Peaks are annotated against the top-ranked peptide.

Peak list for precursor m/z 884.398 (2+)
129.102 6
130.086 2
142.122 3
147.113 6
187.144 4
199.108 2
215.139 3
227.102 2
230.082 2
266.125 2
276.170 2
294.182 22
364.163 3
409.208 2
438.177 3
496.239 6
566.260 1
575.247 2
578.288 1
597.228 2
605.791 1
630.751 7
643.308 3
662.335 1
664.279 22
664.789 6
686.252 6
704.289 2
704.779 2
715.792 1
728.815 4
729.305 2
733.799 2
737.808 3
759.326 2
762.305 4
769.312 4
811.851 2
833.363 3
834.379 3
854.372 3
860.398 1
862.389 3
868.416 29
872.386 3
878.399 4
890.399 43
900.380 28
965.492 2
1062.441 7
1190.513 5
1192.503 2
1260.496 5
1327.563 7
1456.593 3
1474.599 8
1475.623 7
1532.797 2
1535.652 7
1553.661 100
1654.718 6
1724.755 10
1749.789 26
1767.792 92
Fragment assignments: 1553.661 y13, 1767.792 parent, 868.416 y7, 900.380 b8, 294.182 y2, 664.279 y11++, 1474.599 b13, 1062.441 y9, 1327.563 y11, 1535.652 y13-H2O, 147.113 y1, 1654.718 y14, 496.239 y4, 129.102 y1-H2O, 686.252 int. PEHQGD[Cation:Na], 1190.513 y10, 187.144 a2, 728.815 y12++, 215.139 b2, 1456.593 y12, 364.163 int. PEH, 643.308 y5, 737.808 b13++, 872.386 a8, 130.086 y1-NH3, 276.170 y2-H2O, 729.305 b13-NH3++, 227.102 int. PE, 575.247 int. PQFSD, 199.108 int. TP, 409.208 y3, 266.125 int. HQ, 578.288 b5
ID: LTPEHQGDPQFSDFK + a sodium ion in place of a proton (+21.982 Da) (site open), very likely
Source protein: Type IX secretion system membrane protein PorP/SprF (Fjoh_3951, A5FCV6)
Position in protein: 130-144
Species: Flavobacterium johnsoniae

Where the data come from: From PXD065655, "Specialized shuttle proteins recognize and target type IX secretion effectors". Taxon: Flavobacterium johnsoniae. Sample details: strain: CJ1827 (streptomycin-resistant derivative of ATCC 17061); material: cell lysate; medium: Casitone Yeast Extract (CYE); extract: anti-GFP co-immunoprecipitation after DSSO cross-linking. enzyme=trypsin. These spectra were measured on Q Exactive Plus. Note that fragments of known charge are reported as if singly charged.